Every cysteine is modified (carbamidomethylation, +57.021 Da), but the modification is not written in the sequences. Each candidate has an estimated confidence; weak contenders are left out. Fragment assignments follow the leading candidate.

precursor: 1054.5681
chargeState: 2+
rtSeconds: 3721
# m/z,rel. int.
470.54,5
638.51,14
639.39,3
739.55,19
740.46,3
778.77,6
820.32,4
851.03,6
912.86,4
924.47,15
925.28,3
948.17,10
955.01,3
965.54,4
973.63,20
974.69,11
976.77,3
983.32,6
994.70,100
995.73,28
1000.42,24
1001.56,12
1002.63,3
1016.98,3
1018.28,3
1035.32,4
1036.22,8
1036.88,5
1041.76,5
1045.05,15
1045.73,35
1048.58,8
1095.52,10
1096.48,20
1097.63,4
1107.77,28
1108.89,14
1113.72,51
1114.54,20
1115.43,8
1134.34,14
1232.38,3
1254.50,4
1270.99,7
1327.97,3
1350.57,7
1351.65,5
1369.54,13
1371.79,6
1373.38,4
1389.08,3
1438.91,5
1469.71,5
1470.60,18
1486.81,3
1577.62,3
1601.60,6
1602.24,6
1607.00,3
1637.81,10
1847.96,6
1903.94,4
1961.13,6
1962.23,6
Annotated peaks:
470.54 → y4
638.51 → y6
639.39 → y6 13C
739.55 → y7
740.46 → y7 13C
820.32 → b7-H2O
851.03 → y16++
924.47 → y17++
973.63 → a8
976.77 → y10-H2O
994.70 → y10
995.73 → y10 13C
1001.56 → b8
1002.63 → b8 13C
1045.73 → prec-H2O++
1096.48 → b9-H2O
1107.77 → y11
1108.89 → y11 13C
1371.79 → y13
1486.81 → y14
1847.96 → y17
Interpretation: IFFVN[Deamidated]DTYLPSATPAPLLK, almost certain
Cleavages seen: 9 of 18 | Neutral mass: 2107.122 Da

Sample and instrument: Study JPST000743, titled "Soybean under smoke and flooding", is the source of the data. Conditions of this sample: organism: Glycine max. Digest: trypsin. The mass spectrometer was LTQ Orbitrap. The fragment scans are low resolution (about ±0.5 m/z).